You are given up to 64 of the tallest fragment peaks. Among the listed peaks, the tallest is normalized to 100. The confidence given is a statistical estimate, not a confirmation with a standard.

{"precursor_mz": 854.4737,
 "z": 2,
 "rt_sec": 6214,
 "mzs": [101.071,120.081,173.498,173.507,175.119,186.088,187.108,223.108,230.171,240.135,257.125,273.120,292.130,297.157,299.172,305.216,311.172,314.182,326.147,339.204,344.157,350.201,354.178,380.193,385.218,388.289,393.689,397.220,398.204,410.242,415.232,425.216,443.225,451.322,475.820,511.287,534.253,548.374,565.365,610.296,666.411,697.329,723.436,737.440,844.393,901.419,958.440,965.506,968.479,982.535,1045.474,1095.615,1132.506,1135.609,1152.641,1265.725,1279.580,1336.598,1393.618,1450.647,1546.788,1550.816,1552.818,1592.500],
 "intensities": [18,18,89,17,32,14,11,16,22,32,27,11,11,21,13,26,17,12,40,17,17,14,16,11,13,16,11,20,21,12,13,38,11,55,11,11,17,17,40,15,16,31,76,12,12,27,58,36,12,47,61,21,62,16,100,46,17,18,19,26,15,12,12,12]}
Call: AGQSVIGLQMGTNK(+304.21) (99%)
PTMs: a TMTpro tag on K14 | Molecular formula: C66[13C]7H127N19[15N]2O23S | Monoisotopic mass: 1706.9310 Da | Error: +1.1 ppm | Explained intensity: 41% | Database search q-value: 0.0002 | Source protein: Calponin-3 (Cnn3, Q9DAW9) | Location: 159-172 | Organism: Mus musculus | Neutral mass: 1706.933 Da | Order not shown by the fragments: A1-Q3, Q9-M10
Peak assignments: 101.07 is a2+; 257.13 is b3+; 273.12 is GQS internal; 299.17 is GLQ internal; 305.22 is cleaved tag; 326.15 is b4-H2O+; 344.16 is b4+; 415.23 is a5+; 425.22 is b5-H2O+; 443.23 is b5+; 451.32 is y1+; 565.37 is y2+; 666.41 is y3+; 723.44 is y4+; 965.51 is y6-NH3+; 982.54 is y6+; 1095.62 is y7+; 1135.61 is y8-NH3+; 1152.64 is y8+; 1265.73 is y9+

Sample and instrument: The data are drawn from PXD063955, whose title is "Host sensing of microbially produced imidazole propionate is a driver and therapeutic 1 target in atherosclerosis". Sample source (organism): Mus musculus. For digestion, trypsin was used. Note that the data were acquired on Orbitrap Fusion with HCD fragmentation.